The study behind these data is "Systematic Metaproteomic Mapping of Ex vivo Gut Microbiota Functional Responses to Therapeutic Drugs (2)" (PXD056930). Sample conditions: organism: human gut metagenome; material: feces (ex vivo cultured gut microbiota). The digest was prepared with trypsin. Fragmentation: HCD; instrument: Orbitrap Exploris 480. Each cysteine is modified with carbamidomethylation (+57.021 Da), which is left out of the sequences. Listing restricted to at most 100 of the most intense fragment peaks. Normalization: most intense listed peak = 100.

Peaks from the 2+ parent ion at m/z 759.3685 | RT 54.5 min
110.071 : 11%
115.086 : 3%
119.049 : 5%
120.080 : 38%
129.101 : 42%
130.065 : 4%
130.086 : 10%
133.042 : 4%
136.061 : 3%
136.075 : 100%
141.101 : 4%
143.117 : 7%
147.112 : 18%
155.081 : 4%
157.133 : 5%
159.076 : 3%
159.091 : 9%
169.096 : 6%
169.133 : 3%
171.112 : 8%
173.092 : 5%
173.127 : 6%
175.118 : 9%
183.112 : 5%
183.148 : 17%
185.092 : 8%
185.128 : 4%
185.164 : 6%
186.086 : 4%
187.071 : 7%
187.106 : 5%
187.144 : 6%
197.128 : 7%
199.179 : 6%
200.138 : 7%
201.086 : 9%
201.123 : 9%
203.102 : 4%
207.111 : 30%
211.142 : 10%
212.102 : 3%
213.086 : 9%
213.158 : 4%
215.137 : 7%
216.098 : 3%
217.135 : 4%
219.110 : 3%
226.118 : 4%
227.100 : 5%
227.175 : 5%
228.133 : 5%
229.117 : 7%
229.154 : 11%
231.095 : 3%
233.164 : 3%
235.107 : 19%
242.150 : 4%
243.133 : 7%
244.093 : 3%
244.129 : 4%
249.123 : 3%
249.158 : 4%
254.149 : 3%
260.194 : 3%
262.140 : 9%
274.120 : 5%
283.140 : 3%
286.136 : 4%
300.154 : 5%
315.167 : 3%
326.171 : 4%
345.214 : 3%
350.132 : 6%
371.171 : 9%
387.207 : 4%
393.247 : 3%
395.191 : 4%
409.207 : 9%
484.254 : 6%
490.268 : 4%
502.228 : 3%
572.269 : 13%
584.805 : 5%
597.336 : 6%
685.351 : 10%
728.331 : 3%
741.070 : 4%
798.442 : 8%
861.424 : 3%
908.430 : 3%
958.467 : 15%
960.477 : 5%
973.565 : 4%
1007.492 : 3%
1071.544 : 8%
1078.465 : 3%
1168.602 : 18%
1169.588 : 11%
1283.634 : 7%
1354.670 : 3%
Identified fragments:
| m/z | ion |
|---|---|
| 147.112 | y1+ +K |
| 262.140 | y2+ +D |
| 409.207 | y3+ +F |
| 572.269 | y4+ +Y |
| 685.351 | y5+ +L |
| 798.442 | y6+ +L |
| 958.467 | y7+ +C |
| 1071.544 | y8+ +L |
| 1168.602 | y9+ +P |
| 584.805 | y9++ |
| 1283.634 | y10+ +D |
| 1354.670 | y11+ +A |
| 235.107 | b2+ +YA |
| 350.132 | b3+ +D |
| 129.101 | y1-H2O+ |
| 130.086 | y1-NH3+ |
| 244.129 | y2-H2O+ |
| 207.111 | a2+ |
| 159.076 | internal AD-CO |
| 183.148 | internal PL-CO |
| 185.092 | internal DP-CO |
| 187.071 | internal AD |
| 199.179 | internal LL-CO |
| 211.142 | internal PL |
| 213.086 | internal DP |
| 227.175 | internal LL |
| 274.120 | internal LC |
| 326.171 | internal DPL |
| 371.171 | internal PLC |
| 387.207 | internal LCL |
| 484.254 | internal PLCL |
| 120.080 | imm(F) |
| 133.042 | imm(C(cam)) |
| 136.075 | imm(Y) |
Possible peptides:
1) YADPLCLLYFDK 99%
PTMs: only the fixed ones | Molecular formula: C72H104N14O20S | Theoretical neutral mass: 1516.7272 Da | Bond coverage: 11 of 11 | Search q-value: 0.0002 | Neutral mass: 1516.722 Da